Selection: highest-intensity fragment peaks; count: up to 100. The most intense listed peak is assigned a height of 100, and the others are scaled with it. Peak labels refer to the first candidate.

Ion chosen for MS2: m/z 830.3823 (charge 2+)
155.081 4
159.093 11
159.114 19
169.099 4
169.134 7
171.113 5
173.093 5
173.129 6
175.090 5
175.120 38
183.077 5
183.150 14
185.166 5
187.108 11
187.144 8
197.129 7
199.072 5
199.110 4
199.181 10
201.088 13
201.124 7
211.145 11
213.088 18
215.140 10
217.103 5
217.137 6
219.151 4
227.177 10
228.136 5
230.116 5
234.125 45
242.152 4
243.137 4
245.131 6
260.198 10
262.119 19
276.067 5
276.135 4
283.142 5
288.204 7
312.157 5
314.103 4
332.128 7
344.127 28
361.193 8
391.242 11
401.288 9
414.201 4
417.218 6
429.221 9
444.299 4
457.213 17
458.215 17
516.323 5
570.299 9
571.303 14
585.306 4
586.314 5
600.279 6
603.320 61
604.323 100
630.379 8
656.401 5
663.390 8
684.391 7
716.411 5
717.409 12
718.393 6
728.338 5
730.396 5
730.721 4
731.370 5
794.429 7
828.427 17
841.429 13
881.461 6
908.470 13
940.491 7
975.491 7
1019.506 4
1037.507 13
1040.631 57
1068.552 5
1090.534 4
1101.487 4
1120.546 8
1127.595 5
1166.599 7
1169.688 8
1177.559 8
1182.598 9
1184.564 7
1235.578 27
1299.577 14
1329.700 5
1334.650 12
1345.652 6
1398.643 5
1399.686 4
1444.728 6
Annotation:
175.12,y(1)+ +R
288.20,y(2)+ +L
401.29,y(3)+ +L
516.32,y(4)+ +D
663.39,y(5)+ +F
794.43,y(6)+ +M
908.47,y(7)+ +N
1037.51,y(8)+ +E
1184.56,y(9)+ +M(+15.99)
1299.58,y(10)+ +D
1398.64,y(11)+ +V
262.12,b(2)+ +NF
361.19,b(3)+ +V
1019.51,y(8)-H2O+
1120.55,y(9)-CH4SO+
1235.58,y(10)-CH4SO+
1334.65,y(11)-CH4SO+
234.13,a(2)+
Possible sequences:
* NFVDM(+15.99)ENMFDLLR, 0.99
Calculated monoisotopic mass: 1658.7433 Da; Mass error: +4.1 ppm; Matched intensity: 23%; Bond coverage: 11 of 12; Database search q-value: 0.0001; Observed mass: 1658.750 Da
Looks chimeric with: LTDC(+57.02)EPISIWGLVR (2+), giving b(2)+ 215.14, y(5)+ 630.38, y(9)+ 1040.63, y(11)+ 1329.70, y(12)+ 1444.73

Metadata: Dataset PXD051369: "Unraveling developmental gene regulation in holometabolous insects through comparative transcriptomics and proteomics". The material is from Bombyx mori. The proteins were cleaved with trypsin. Acquisition details: instrument Orbitrap Exploris 480, fragmentation HCD.